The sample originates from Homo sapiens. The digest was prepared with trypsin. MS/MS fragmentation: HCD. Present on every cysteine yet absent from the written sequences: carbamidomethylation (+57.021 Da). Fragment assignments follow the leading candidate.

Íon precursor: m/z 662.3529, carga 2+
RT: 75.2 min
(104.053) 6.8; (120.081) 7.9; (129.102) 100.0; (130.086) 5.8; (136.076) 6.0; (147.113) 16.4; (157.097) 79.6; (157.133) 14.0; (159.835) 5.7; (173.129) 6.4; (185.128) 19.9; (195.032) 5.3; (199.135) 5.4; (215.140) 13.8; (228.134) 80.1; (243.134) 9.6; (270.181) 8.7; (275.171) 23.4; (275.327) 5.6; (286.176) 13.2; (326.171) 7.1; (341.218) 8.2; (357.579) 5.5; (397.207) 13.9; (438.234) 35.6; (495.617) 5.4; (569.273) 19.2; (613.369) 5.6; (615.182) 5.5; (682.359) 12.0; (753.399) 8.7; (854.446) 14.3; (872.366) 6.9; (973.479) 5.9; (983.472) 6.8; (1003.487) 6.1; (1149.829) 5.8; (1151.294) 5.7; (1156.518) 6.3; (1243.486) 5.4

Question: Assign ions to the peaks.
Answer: y1 = 147.113, y3 = 275.171, y4 = 438.234, y5 = 569.273, y6 = 682.359, y7 = 753.399, y8 = 854.446, b1 = 157.097, b2 = 228.134, b3 = 341.218, y1-NH3 = 130.086, a1 = 129.102, internal AL-CO = 157.133, internal AL = 185.128, internal LE-CO = 215.140, internal LE = 243.134, internal TAL = 286.176, Imm-M = 104.053, Imm-Y = 136.076

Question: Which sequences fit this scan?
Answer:
  [Carbamyl]-LALETALMYGAK - 99%

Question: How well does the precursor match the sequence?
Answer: The expected m/z is 662.3525, making the error +0.6 ppm.

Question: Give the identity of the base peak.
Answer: That's a1 at m/z 129.102, in other words the first residue (L), charge 1+, minus CO.